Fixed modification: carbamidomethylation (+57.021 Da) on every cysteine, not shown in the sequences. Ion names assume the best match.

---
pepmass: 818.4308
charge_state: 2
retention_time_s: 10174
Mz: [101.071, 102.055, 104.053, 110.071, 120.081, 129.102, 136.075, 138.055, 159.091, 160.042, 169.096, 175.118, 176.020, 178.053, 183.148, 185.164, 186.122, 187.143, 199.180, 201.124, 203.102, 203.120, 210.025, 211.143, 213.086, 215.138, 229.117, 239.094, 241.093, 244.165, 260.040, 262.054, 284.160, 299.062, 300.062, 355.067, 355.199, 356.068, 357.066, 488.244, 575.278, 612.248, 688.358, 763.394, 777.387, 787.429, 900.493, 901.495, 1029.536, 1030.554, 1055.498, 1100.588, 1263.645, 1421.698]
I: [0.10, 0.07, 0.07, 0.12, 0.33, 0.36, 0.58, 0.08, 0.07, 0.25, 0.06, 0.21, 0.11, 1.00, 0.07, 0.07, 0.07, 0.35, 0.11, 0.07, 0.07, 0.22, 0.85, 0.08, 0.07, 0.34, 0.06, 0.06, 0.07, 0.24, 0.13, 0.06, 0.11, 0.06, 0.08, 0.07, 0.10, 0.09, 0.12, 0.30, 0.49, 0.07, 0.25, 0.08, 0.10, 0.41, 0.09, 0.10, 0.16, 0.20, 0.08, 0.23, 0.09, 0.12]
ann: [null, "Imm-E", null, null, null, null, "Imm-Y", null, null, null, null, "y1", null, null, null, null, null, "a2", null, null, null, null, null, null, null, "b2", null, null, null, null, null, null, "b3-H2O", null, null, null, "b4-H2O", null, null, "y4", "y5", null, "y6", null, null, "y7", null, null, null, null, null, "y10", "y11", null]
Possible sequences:
1. TLSAYAELVISPSER	weak
2. TISAYAELVISPSER	weak
Measured neutral mass: 1634.847 Da

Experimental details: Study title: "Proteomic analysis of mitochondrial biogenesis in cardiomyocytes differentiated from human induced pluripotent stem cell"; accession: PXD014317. Organisms in this study: Homo sapiens and Mus musculus. The peptides come from proteins digested with trypsin. Analysis was carried out on Q Exactive.